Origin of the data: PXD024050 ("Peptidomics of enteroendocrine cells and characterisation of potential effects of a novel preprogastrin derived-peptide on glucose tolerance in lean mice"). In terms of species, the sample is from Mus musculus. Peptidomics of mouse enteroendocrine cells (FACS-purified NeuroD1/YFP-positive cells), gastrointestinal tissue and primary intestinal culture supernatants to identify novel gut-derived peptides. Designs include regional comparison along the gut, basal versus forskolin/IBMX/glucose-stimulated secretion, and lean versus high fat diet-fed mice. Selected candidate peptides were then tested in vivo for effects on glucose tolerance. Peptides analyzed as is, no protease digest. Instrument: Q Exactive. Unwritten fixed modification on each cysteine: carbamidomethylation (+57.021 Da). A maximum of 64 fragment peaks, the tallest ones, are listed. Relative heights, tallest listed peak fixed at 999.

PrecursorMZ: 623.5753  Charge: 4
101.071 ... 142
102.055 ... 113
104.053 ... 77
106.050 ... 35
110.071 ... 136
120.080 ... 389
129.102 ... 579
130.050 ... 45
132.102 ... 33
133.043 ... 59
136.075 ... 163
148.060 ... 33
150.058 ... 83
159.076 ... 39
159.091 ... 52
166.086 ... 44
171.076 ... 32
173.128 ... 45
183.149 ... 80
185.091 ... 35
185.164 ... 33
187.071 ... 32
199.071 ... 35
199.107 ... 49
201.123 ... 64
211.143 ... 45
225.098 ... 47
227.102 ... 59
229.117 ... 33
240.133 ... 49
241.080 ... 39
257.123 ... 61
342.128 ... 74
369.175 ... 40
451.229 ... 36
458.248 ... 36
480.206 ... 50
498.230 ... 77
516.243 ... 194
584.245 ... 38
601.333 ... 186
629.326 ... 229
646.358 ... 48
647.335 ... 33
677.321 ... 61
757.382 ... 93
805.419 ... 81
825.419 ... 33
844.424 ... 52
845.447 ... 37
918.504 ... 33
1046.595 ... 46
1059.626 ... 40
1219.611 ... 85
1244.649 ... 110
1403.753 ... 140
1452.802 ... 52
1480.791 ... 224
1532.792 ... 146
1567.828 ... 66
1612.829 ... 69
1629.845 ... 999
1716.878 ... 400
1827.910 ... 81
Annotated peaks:
m/z 101.07: imm(Q)
m/z 102.06: a1
m/z 104.05: imm(M)
m/z 120.08: imm(F)
m/z 150.06: y1
m/z 185.09: b3-H2O^2
m/z 199.11: internal PE-CO
m/z 201.12: internal DL-CO
m/z 227.10: internal PE
m/z 229.12: internal DL
m/z 241.08: b2-H2O
m/z 342.13: internal PED
m/z 369.18: b3-H2O
m/z 516.24: b4-H2O
m/z 629.33: b5-H2O
m/z 647.34: b5
m/z 677.32: y6
m/z 757.38: b6-H2O
m/z 805.42: y7
m/z 844.42: b7-H2O
m/z 918.50: y8
m/z 1046.60: y9
m/z 1403.75: y12
m/z 1532.79: y13
m/z 1612.83: y14-NH3
m/z 1629.85: y14
m/z 1716.88: y15
m/z 1827.91: y16-NH3
Candidates:
1) EEKFIQSPEDLEKLKKDGNLM - 99%
Mods: none; Share of listed intensity explained: 58%; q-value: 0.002; Neutral mass: 2490.272 Da; Stretches of unproven order: E1-I5, D10-E12, K16-L20